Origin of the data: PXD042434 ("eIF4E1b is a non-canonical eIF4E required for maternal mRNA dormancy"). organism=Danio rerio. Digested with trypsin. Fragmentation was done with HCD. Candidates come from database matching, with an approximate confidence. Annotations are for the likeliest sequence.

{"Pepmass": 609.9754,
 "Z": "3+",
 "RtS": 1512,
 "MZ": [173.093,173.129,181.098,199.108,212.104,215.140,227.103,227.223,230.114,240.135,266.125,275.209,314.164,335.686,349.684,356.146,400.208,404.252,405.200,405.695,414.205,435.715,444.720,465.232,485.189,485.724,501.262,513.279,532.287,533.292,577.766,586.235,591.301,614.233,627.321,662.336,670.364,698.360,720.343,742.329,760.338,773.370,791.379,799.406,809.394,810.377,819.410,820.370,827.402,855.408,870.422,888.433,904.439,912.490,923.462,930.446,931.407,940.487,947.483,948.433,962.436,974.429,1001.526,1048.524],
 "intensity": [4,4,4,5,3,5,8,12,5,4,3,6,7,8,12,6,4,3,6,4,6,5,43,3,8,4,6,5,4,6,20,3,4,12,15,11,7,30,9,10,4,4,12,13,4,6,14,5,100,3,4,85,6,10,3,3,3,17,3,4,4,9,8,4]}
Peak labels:
199.11: int. PE-CO
227.10: int. PE
275.21: y2
314.16: b5^2
349.68: b6^2
356.15: int. PEE
404.25: y3
405.20: b7-H2O^2
405.70: b7-NH3^2
414.21: b7^2
435.72: y7-H2O^2
444.72: y7^2
485.19: int. PEEE
501.26: y8^2
513.28: b4
533.29: y4
614.23: int. PEEEE
627.32: b5
662.34: y5
670.36: a6
698.36: b6
742.33: int. PEEEEK
773.37: y6-H2O
791.38: y6
799.41: a7
809.39: b7-H2O
810.38: b7-NH3
827.40: b7
870.42: y7-H2O
888.43: y7
912.49: a8
923.46: b8-NH3
940.49: b8
1001.53: y8
Candidates:
- QRVENAELPEEEEKK (prob. 99%)
Formula: C76H126N22O30
Theoretical neutral mass: 1826.9010 Da
Explained intensity: 75%
Stretches of unproven order: Q1-E4
Likely co-fragmented peptide: ATTQVEVDTEK, charge 2, m/z 610.81; its peaks: b2 173.09, y5 591.30, y6 720.34, y7 819.41, y9 1048.52